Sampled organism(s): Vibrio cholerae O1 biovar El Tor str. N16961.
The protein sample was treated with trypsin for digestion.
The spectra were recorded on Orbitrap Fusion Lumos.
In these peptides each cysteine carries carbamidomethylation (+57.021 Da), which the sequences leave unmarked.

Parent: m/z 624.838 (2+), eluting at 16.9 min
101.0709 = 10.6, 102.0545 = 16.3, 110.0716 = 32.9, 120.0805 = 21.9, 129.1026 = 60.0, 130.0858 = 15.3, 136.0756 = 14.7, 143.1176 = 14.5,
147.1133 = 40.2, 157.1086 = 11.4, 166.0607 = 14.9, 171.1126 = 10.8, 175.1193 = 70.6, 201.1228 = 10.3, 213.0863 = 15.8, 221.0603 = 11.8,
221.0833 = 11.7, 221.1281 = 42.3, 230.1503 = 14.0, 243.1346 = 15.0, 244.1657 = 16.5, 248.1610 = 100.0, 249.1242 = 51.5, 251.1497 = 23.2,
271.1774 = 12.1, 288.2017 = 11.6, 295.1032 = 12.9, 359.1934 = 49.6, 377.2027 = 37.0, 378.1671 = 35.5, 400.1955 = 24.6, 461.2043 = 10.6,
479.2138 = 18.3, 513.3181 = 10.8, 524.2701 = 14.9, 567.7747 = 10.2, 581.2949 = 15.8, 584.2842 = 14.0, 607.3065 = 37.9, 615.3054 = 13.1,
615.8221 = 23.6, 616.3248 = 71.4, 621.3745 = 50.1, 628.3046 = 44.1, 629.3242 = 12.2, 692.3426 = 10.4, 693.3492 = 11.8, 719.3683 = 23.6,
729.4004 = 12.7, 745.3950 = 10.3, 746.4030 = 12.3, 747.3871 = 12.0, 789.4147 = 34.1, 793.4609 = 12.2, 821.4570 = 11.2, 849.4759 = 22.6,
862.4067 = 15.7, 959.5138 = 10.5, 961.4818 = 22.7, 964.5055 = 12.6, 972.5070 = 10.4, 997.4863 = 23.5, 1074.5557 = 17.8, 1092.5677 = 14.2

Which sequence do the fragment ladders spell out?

The precursor appears at m/z 624.838 with charge 2+; its neutral mass is 1247.661 Da.

Here is the y series, read from the C-terminus and starting from water plus a proton (19.018):
y1 175.1193: +156.1015 = R
y2 288.2017: +113.0824 = L/I
y 621.3745: +333.1728 = an unassigned stretch
y 849.4759: +228.1014 = a gap (could be D + L/I, or E + V, or M + P, or N + N, in either order)
y 964.5055: +115.0296 = D
y 1092.5677: +128.0622 = Q
MH+ minus the last y ion: 156.10 = R

Beginning at a proton (1.007), read the b ions from the N-terminus:
b 400.1955: +399.1882 = an unassigned stretch
b 628.3046: +228.1091 = a gap (could be D + L/I, or E + V, or M + P, in either order)
b 862.4067: +234.1021 = a gap (could be A + Y, or F + S, or H + P, in either order)
b 961.4818: +99.0751 = V
b 1074.5557: +113.0739 = L/I
Last b ion to whole peptide (MH+, less water): 156.10 = R

Sequence with mass gaps: RQD(228.1091 Da)(234.1021 Da)VLR. L is written for L/I.

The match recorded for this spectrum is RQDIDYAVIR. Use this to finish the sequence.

ID accounts for the 228.1091 gap (calc. 228.111).
YA accounts for the 234.1021 gap (calc. 234.100).
Peptide mass: 1247.662 Da (calculated).

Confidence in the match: 99%
Interpreted peaks: parent-NH3++ = 616.3248 | y1 = 175.1193 | y5 = 621.3745 | b5 = 628.3046 | b3 = 400.1955 | parent-H2O++ = 615.8221 | y6-NH3 = 719.3683 | b8 = 961.4818 | y7 = 849.4759 | b9 = 1074.5557 | b7 = 862.4067 | imm. Y = 136.0756 | y9 = 1092.5677 | y8 = 964.5055 | y2-NH3 = 271.1774 | y2 = 288.2017 | y1-H2O = 157.1086 | imm. Q = 101.0709